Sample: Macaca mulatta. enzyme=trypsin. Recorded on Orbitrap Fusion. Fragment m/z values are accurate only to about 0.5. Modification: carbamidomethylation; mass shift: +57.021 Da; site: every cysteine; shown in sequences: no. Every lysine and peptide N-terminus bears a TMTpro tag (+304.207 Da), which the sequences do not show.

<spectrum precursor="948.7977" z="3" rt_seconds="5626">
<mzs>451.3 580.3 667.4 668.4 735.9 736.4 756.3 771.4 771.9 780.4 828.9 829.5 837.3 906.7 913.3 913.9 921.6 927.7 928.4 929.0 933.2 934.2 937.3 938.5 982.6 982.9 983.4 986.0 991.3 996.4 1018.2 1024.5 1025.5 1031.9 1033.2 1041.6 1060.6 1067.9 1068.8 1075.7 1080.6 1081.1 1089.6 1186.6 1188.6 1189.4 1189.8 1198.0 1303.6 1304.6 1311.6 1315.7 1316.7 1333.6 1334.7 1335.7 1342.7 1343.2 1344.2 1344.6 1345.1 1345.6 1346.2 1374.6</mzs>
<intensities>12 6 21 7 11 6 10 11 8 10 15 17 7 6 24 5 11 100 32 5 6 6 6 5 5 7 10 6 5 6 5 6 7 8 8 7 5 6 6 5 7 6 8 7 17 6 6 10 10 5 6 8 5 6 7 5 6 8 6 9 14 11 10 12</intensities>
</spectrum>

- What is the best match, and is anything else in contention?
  {"AFNAETFTFHADM(+15.99)CTLSEK": "firm, 99%"}

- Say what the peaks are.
  m/z 451.3: y1
m/z 580.3: y2
m/z 667.4: y3
m/z 668.4: y3 isotope
m/z 735.9: b10++
m/z 756.3: y10++
m/z 771.4: b11++
m/z 780.4: y4
m/z 828.9: b12++
m/z 837.3: b5
m/z 982.6: b14++
m/z 1033.2: b15++
m/z 1041.6: y6
m/z 1089.6: b16++
m/z 1186.6: b8
m/z 1188.6: y7
m/z 1198.0: b18++
m/z 1303.6: y8
m/z 1304.6: y8 isotope
m/z 1315.7: b9-H2O
m/z 1316.7: b9-H2O isotope
m/z 1333.6: b9
m/z 1374.6: y9

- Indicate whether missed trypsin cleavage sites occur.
  No, none.

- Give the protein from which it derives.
  Albumin (ALB, Q28522), residues 517 to 535; number of other genes with the same peptide: 1.

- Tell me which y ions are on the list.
  y1, y2, y3, y4, y6, y7, y8, y9 and y10.